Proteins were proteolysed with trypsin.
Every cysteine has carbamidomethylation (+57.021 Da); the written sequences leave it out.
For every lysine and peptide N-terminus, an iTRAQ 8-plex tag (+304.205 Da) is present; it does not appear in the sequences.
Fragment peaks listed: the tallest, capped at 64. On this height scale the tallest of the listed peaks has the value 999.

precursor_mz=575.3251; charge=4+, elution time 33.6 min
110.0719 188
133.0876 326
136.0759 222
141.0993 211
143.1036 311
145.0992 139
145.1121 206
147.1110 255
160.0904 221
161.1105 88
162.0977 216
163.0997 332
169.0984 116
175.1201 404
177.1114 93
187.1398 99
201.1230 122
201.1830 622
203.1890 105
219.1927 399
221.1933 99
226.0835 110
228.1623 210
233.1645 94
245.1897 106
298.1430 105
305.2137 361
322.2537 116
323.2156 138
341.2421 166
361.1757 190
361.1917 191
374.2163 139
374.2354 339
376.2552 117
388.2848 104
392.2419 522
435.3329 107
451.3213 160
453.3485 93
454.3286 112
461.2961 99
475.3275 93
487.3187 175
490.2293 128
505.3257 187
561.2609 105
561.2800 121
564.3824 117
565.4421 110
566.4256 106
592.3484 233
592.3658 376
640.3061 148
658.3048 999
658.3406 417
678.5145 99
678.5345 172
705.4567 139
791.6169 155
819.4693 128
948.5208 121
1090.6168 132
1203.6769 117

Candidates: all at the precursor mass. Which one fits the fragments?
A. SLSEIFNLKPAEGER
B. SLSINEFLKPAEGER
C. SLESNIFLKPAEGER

SLSINEFLKPAEGER, listed as B. Matches among the b and y ions: 9 for A, 11 for B and 9 for C.

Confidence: 99%
What each peak is: y(1) at 175.1201, whole tag at 305.2137, b(1) at 392.2419, b(2)-H2O at 487.3187, y(4) at 490.2293, b(2) at 505.3257, y(5) at 561.2609, b(3) at 592.3658, y(6)-H2O at 640.3061, y(6) at 658.3048, b(4) at 705.4567, b(6) at 948.5208, y(7) at 1090.6168, y(8) at 1203.6769